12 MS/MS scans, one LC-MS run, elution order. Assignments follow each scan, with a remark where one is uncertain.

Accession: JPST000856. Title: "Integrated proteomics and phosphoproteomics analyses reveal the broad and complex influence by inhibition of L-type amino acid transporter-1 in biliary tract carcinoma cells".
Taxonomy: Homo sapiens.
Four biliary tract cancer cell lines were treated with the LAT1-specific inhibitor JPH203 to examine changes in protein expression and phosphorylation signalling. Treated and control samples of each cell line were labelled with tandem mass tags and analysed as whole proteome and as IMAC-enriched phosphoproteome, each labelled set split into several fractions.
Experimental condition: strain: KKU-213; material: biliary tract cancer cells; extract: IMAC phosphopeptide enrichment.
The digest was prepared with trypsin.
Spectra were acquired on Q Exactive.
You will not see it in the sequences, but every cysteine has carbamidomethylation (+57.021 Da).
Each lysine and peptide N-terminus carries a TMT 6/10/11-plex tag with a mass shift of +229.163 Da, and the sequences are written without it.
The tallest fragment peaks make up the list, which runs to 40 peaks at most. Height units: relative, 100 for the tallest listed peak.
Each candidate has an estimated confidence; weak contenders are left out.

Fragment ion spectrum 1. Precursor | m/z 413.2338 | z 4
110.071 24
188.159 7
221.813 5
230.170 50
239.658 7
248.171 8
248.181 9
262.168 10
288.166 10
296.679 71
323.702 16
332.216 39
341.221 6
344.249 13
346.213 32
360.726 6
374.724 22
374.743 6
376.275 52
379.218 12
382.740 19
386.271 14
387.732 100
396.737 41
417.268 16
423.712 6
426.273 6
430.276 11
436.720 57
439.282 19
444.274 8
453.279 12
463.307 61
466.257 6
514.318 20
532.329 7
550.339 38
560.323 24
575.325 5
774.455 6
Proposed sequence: RHS[Phospho]VTLPSSK, probability 99%
Modified residues: phosphorylation on S3 | Matched intensity: 53% | Taxon: Homo sapiens | Order not fixed by the main ion series: S3-P7
Assigned peaks:
110.071 24 immonium H
188.159 7 unknown
221.813 5 unknown
230.170 50 intact tag
239.658 7 unknown
248.171 8 unknown
248.181 9 unknown
262.168 10 b2++
288.166 10 unknown
296.679 71 b3-H3PO4++
323.702 16 unknown
332.216 39 unknown
341.221 6 unknown
344.249 13 unknown
346.213 32 b4-H3PO4++
360.726 6 unknown
374.724 22 unknown
374.743 6 unknown
376.275 52 y1
379.218 12 unknown
382.740 19 unknown
386.271 14 b1
387.732 100 unknown
396.737 41 b5-H3PO4++
417.268 16 unknown
423.712 6 unknown
426.273 6 unknown
430.276 11 unknown
436.720 57 b5-H2O++
439.282 19 unknown
444.274 8 unknown
453.279 12 b6-H3PO4++
463.307 61 y2
466.257 6 unknown
514.318 20 unknown
532.329 7 y3-H2O
550.339 38 y3
560.323 24 unknown
575.325 5 unknown
774.455 6 unknown

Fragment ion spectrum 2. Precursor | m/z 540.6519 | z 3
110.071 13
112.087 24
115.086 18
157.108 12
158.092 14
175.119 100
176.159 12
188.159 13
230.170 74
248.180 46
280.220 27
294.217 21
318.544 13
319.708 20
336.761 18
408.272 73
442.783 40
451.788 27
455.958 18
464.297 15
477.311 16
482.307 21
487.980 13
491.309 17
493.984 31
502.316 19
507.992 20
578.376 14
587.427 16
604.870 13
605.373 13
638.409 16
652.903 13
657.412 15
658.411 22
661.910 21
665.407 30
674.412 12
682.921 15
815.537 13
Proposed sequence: KIDS[Phospho]PPIRR, probability 99%
Modified residues: phosphorylation on S4 | Matched intensity: 50% | Taxon: Homo sapiens | Order not fixed by the main ion series: I2-D3, P5-R8
Assigned peaks:
110.071 13 unknown
112.087 24 immonium R-NH3
115.086 18 unknown
157.108 12 y1-H2O
158.092 14 y1-NH3
175.119 100 y1
176.159 12 unknown
188.159 13 unknown
230.170 74 intact tag
248.180 46 unknown
280.220 27 unknown
294.217 21 b1++
318.544 13 unknown
319.708 20 y5++
336.761 18 unknown
408.272 73 b3++
442.783 40 b4-H3PO4++
451.788 27 unknown
455.958 18 unknown
464.297 15 internal PPIR
477.311 16 unknown
482.307 21 unknown
487.980 13 unknown
491.309 17 b5-H3PO4++
493.984 31 unknown
502.316 19 unknown
507.992 20 precursor-H3PO4+++
578.376 14 unknown
587.427 16 b1
604.870 13 unknown
605.373 13 unknown
638.409 16 y5
652.903 13 unknown
657.412 15 unknown
658.411 22 unknown
661.910 21 unknown
665.407 30 unknown
674.412 12 unknown
682.921 15 unknown
815.537 13 b3

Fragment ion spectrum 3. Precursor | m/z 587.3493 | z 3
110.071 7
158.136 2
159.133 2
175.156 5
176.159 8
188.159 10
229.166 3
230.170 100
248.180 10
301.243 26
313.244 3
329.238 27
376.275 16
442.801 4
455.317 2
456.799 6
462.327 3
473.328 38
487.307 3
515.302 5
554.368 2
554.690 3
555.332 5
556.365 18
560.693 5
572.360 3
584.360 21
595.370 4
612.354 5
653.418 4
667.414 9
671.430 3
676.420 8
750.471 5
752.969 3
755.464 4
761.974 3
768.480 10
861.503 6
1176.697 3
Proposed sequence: VPEKPPT[Phospho]PK, probability 99%
Modified residues: phosphorylation on T7 | Matched intensity: 72% | Taxon: Homo sapiens | Order not fixed by the main ion series: P2-E3, P5-T7
Assigned peaks:
110.071 7 unknown
158.136 2 unknown
159.133 2 unknown
175.156 5 unknown
176.159 8 unknown
188.159 10 unknown
229.166 3 unknown
230.170 100 intact tag
248.180 10 unknown
301.243 26 a1
313.244 3 unknown
329.238 27 b1
376.275 16 y1
442.801 4 unknown
455.317 2 y2-H2O
456.799 6 b4++
462.327 3 unknown
473.328 38 y2
487.307 3 internal EK
515.302 5 unknown
554.368 2 y6-H3PO4++
554.690 3 precursor-H3PO4+++
555.332 5 b3
556.365 18 y3-H3PO4
560.693 5 unknown
572.360 3 unknown
584.360 21 internal PEK
595.370 4 b7-H3PO4++
612.354 5 unknown
653.418 4 y4-H3PO4
667.414 9 y8-H3PO4++
671.430 3 unknown
676.420 8 unknown
750.471 5 y5-H3PO4
752.969 3 unknown
755.464 4 unknown
761.974 3 unknown
768.480 10 unknown
861.503 6 unknown
1176.697 3 unknown

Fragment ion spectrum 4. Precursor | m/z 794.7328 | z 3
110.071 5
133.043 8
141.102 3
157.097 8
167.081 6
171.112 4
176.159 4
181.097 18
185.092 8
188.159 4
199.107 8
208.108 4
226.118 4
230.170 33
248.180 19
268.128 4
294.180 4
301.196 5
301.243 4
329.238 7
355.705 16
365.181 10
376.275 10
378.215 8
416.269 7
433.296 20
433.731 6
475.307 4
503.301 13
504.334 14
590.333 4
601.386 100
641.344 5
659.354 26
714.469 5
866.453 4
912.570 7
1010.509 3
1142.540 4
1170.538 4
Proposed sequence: VSSSS[Phospho]PQSGCPSPTIPAGK, probability 65%; or VSSSSPQSGCPS[Phospho]PTIPAGK, probability 25%; or VSSSSPQS[Phospho]GCPSPTIPAGK, probability 5%
Taxon: Homo sapiens
Assigned peaks (top candidate):
110.071 5 unknown
133.043 8 immonium C(cam)
141.102 3 unknown
157.097 8 internal PS-CO
167.081 6 internal PS-H2O
171.112 4 internal PT-CO
176.159 4 unknown
181.097 18 internal PT-H2O
185.092 8 internal PS
188.159 4 unknown
199.107 8 internal PT
208.108 4 unknown
226.118 4 internal PQ
230.170 33 intact tag
248.180 19 unknown
268.128 4 unknown
294.180 4 unknown
301.196 5 y4++
301.243 4 a1
329.238 7 b1
355.705 16 unknown
365.181 10 unknown
376.275 10 y1
378.215 8 unknown
416.269 7 b2
433.296 20 y2
433.731 6 unknown
475.307 4 a3
503.301 13 b3
504.334 14 y3
590.333 4 b4
601.386 100 y4
641.344 5 unknown
659.354 26 b5-H3PO4
714.469 5 y5
866.453 4 unknown
912.570 7 y7
1010.509 3 unknown
1142.540 4 unknown
1170.538 4 unknown

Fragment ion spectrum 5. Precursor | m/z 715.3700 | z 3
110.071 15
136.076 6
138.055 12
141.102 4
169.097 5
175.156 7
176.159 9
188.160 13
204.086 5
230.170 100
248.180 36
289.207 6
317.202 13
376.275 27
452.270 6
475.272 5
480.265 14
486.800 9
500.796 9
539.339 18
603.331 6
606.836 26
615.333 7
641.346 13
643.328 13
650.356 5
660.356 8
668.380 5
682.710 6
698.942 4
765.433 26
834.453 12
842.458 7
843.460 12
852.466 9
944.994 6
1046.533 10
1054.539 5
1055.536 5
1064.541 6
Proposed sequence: SYYKPDS[Phospho]PEYK, probability 99%
Modified residues: phosphorylation on S7 | Matched intensity: 62% | Taxon: Homo sapiens | Order not fixed by the main ion series: P5-D6
Assigned peaks:
110.071 15 unknown
136.076 6 immonium Y
138.055 12 unknown
141.102 4 unknown
169.097 5 unknown
175.156 7 unknown
176.159 9 unknown
188.160 13 unknown
204.086 5 unknown
230.170 100 intact tag
248.180 36 unknown
289.207 6 a1
317.202 13 b1
376.275 27 y1
452.270 6 a2
475.272 5 unknown
480.265 14 b2
486.800 9 unknown
500.796 9 b4++
539.339 18 y2
603.331 6 unknown
606.836 26 b6++
615.333 7 a3
641.346 13 b7-H3PO4++
643.328 13 b3
650.356 5 unknown
660.356 8 unknown
668.380 5 y3
682.710 6 precursor-H3PO4+++
698.942 4 unknown
765.433 26 y4
834.453 12 y5-H3PO4
842.458 7 unknown
843.460 12 unknown
852.466 9 unknown
944.994 6 unknown
1046.533 10 y7-H3PO4
1054.539 5 unknown
1055.536 5 unknown
1064.541 6 unknown

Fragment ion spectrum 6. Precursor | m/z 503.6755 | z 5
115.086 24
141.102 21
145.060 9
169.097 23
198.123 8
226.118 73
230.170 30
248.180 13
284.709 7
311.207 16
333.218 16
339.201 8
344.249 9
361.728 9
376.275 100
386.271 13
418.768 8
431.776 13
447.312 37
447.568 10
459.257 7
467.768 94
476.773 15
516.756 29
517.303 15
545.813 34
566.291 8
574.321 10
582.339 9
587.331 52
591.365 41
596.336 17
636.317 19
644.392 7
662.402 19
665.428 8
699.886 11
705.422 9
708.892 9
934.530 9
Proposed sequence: RPLS[Phospho]GPDVGTPQPAGLASGAK, probability 99%
Modified residues: phosphorylation on S4 | Matched intensity: 75% | Taxon: Homo sapiens | Order not fixed by the main ion series: P2-D7, G9-L16, S18-G19
Assigned peaks:
115.086 24 unknown
141.102 21 internal PA-CO
145.060 9 internal SG
169.097 23 internal PA
198.123 8 internal PQ-CO
226.118 73 internal PQ
230.170 30 intact tag
248.180 13 unknown
284.709 7 unknown
311.207 16 unknown
333.218 16 b4-H3PO4++
339.201 8 internal PAGL
344.249 9 unknown
361.728 9 b5-H3PO4++
376.275 100 y1
386.271 13 b1
418.768 8 unknown
431.776 13 unknown
447.312 37 y2
447.568 10 unknown
459.257 7 unknown
467.768 94 b7-H3PO4++
476.773 15 unknown
516.756 29 b7++
517.303 15 b8-H3PO4++
545.813 34 b9-H3PO4++
566.291 8 b8++
574.321 10 unknown
582.339 9 unknown
587.331 52 unknown
591.365 41 y4
596.336 17 b10-H3PO4++
636.317 19 b10-H2O++
644.392 7 y5-H2O
662.402 19 y5
665.428 8 b4-H3PO4
699.886 11 unknown
705.422 9 unknown
708.892 9 b12-H3PO4++
934.530 9 b7-H3PO4

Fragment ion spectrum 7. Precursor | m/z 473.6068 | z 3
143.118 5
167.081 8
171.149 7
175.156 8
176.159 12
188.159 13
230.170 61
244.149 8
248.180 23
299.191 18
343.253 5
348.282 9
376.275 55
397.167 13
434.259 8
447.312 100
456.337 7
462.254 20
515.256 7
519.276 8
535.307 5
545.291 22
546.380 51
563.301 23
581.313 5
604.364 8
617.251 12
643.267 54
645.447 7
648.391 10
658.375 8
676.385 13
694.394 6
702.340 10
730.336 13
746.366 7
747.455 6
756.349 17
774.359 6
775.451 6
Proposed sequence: S[Phospho]YTLVVAK, probability 99%
Modified residues: phosphorylation on S1 | Matched intensity: 63% | Taxon: Homo sapiens | Order not fixed by the main ion series: Y2-L4
Assigned peaks:
143.118 5 unknown
167.081 8 unknown
171.149 7 unknown
175.156 8 unknown
176.159 12 unknown
188.159 13 unknown
230.170 61 intact tag
244.149 8 unknown
248.180 23 unknown
299.191 18 unknown
343.253 5 unknown
348.282 9 unknown
376.275 55 y1
397.167 13 b1
434.259 8 unknown
447.312 100 y2
456.337 7 unknown
462.254 20 b2-H3PO4
515.256 7 unknown
519.276 8 unknown
535.307 5 unknown
545.291 22 unknown
546.380 51 y3
563.301 23 b3-H3PO4
581.313 5 unknown
604.364 8 unknown
617.251 12 unknown
643.267 54 b3-H2O
645.447 7 y4
648.391 10 unknown
658.375 8 unknown
676.385 13 b4-H3PO4
694.394 6 unknown
702.340 10 unknown
730.336 13 unknown
746.366 7 a4
747.455 6 unknown
756.349 17 b4-H2O
774.359 6 b4
775.451 6 b5-H3PO4

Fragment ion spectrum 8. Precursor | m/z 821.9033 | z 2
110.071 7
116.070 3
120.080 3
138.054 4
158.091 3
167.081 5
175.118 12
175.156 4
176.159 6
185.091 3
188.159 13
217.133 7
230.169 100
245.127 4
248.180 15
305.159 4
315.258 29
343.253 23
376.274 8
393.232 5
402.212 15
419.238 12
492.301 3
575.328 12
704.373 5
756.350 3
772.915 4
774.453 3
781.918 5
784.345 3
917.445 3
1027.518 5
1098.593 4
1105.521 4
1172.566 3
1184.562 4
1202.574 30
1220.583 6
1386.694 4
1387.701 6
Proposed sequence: LPSTS[Phospho]GSEGVPFR, probability 45%; or LPSTSGS[Phospho]EGVPFR, probability 35%; or LPS[Phospho]TSGSEGVPFR, probability 10%; or LPST[Phospho]SGSEGVPFR, probability 10%
Taxon: Homo sapiens
Assigned peaks (top candidate):
110.071 7 unknown
116.070 3 unknown
120.080 3 immonium F
138.054 4 unknown
158.091 3 y1-NH3
167.081 5 internal PS-H2O
175.118 12 y1
175.156 4 unknown
176.159 6 unknown
185.091 3 internal PS
188.159 13 unknown
217.133 7 internal PF-CO
230.169 100 intact tag
245.127 4 internal PF
248.180 15 unknown
305.159 4 y2-NH3
315.258 29 a1
343.253 23 b1
376.274 8 unknown
393.232 5 unknown
402.212 15 y3-NH3
419.238 12 y3
492.301 3 unknown
575.328 12 y5
704.373 5 y6
756.350 3 unknown
772.915 4 precursor-H3PO4++
774.453 3 unknown
781.918 5 unknown
784.345 3 unknown
917.445 3 y9-H3PO4
1027.518 5 b9-H3PO4
1098.593 4 unknown
1105.521 4 y11-H3PO4
1172.566 3 unknown
1184.562 4 unknown
1202.574 30 y12-H3PO4
1220.583 6 unknown
1386.694 4 unknown
1387.701 6 unknown

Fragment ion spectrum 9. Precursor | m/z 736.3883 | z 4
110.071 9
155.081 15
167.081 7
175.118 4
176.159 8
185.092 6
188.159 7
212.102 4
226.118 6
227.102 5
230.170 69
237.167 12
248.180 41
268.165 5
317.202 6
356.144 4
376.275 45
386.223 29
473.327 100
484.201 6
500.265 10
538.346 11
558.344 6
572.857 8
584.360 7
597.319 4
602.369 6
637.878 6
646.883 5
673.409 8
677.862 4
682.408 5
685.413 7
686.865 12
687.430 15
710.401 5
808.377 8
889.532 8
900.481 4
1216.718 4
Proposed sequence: SS[Phospho]PYGTLKPEEMSGPGLAEPK, probability 85%
Modified residues: phosphorylation on S2 | Matched intensity: 66% | Taxon: Homo sapiens | Order not fixed by the main ion series: P3-K8, P9-L17
Assigned peaks:
110.071 9 unknown
155.081 15 internal GP
167.081 7 unknown
175.118 4 unknown
176.159 8 unknown
185.092 6 unknown
188.159 7 unknown
212.102 4 internal GPG
226.118 6 unknown
227.102 5 internal PE
230.170 69 intact tag
237.167 12 y2++
248.180 41 unknown
268.165 5 internal PGL
317.202 6 b1
356.144 4 internal PEE
376.275 45 y1
386.223 29 b2-H3PO4
473.327 100 y2
484.201 6 b2
500.265 10 unknown
538.346 11 unknown
558.344 6 unknown
572.857 8 unknown
584.360 7 y3-H2O
597.319 4 unknown
602.369 6 y3
637.878 6 b8-H3PO4++
646.883 5 unknown
673.409 8 y4
677.862 4 b8-H2O++
682.408 5 unknown
685.413 7 unknown
686.865 12 b8++
687.430 15 unknown
710.401 5 unknown
808.377 8 unknown
889.532 8 internal PYGTLK
900.481 4 unknown
1216.718 4 unknown

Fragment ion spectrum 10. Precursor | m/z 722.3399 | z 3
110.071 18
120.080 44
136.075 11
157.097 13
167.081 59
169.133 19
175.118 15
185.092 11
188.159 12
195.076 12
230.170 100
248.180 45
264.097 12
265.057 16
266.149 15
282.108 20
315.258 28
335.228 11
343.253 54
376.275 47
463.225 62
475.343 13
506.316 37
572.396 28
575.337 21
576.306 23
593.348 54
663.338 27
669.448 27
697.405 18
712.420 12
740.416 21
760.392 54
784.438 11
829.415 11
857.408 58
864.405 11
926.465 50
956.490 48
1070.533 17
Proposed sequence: IYSFTDNAPS[Phospho]PSIGGSSR, probability 99%
Modified residues: phosphorylation on S10 | Matched intensity: 68% | Taxon: Homo sapiens | Order not fixed by the main ion series: T5-D6, A8-S10, G14-S17
Assigned peaks:
110.071 18 unknown
120.080 44 immonium F
136.075 11 immonium Y
157.097 13 internal PS-CO
167.081 59 internal PS-H2O
169.133 19 unknown
175.118 15 y1
185.092 11 internal PS
188.159 12 unknown
195.076 12 unknown
230.170 100 intact tag
248.180 45 unknown
264.097 12 unknown
265.057 16 internal PS[Phospho]
266.149 15 unknown
282.108 20 unknown
315.258 28 a1
335.228 11 unknown
343.253 54 b1
376.275 47 unknown
463.225 62 y5
475.343 13 unknown
506.316 37 b2
572.396 28 unknown
575.337 21 b3-H2O
576.306 23 y6
593.348 54 b3
663.338 27 y7
669.448 27 unknown
697.405 18 unknown
712.420 12 a4
740.416 21 b4
760.392 54 y8
784.438 11 unknown
829.415 11 y9-H3PO4
857.408 58 unknown
864.405 11 unknown
926.465 50 y10-H3PO4
956.490 48 b6
1070.533 17 b7

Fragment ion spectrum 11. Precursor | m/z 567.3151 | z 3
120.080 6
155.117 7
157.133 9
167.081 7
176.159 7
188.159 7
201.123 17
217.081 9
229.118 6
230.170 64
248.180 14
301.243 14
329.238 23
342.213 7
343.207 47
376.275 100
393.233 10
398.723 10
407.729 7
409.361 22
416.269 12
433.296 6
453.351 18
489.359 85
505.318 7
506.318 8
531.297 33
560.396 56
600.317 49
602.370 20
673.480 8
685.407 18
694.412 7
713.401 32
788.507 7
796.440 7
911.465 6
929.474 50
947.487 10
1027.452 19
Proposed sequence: VSDS[Phospho]LTDLALK, probability 95%
Modified residues: phosphorylation on S4 | Matched intensity: 69% | Taxon: Homo sapiens | Order not fixed by the main ion series: S4-T6
Assigned peaks:
120.080 6 unknown
155.117 7 unknown
157.133 9 unknown
167.081 7 unknown
176.159 7 unknown
188.159 7 unknown
201.123 17 internal DL-CO
217.081 9 internal TD
229.118 6 internal DL
230.170 64 intact tag
248.180 14 unknown
301.243 14 a1
329.238 23 b1
342.213 7 unknown
343.207 47 unknown
376.275 100 y1
393.233 10 unknown
398.723 10 unknown
407.729 7 unknown
409.361 22 unknown
416.269 12 b2
433.296 6 unknown
453.351 18 unknown
489.359 85 y2
505.318 7 unknown
506.318 8 unknown
531.297 33 b3
560.396 56 y3
600.317 49 b4-H3PO4
602.370 20 unknown
673.480 8 y4
685.407 18 unknown
694.412 7 unknown
713.401 32 b5-H3PO4
788.507 7 y5
796.440 7 unknown
911.465 6 unknown
929.474 50 b7-H3PO4
947.487 10 unknown
1027.452 19 b7

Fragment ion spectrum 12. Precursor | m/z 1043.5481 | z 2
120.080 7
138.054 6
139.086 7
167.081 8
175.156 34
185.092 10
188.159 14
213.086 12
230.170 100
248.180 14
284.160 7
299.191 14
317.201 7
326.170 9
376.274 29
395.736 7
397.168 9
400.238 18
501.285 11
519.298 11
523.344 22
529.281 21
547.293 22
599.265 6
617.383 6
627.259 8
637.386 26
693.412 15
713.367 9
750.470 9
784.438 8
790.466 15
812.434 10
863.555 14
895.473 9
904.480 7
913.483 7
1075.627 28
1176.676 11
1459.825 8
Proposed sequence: S[Phospho]TEPSVTPDLLNFK, probability 80%; or ST[Phospho]EPSVTPDLLNFK, probability 15%
Taxon: Homo sapiens
Assigned peaks (top candidate):
120.080 7 immonium F
138.054 6 unknown
139.086 7 unknown
167.081 8 internal PS-H2O
175.156 34 unknown
185.092 10 internal PS
188.159 14 unknown
213.086 12 internal PD
230.170 100 intact tag
248.180 14 unknown
284.160 7 internal PSV
299.191 14 unknown
317.201 7 unknown
326.170 9 internal PDL
376.274 29 y1
395.736 7 unknown
397.168 9 b1
400.238 18 b2-H3PO4
501.285 11 unknown
519.298 11 unknown
523.344 22 y2
529.281 21 b3-H3PO4
547.293 22 unknown
599.265 6 a3
617.383 6 unknown
627.259 8 b3
637.386 26 y3
693.412 15 unknown
713.367 9 b5-H3PO4
750.470 9 y4
784.438 8 unknown
790.466 15 unknown
812.434 10 b6-H3PO4
863.555 14 y5
895.473 9 unknown
904.480 7 unknown
913.483 7 b7-H3PO4
1075.627 28 y7
1176.676 11 y8
1459.825 8 y11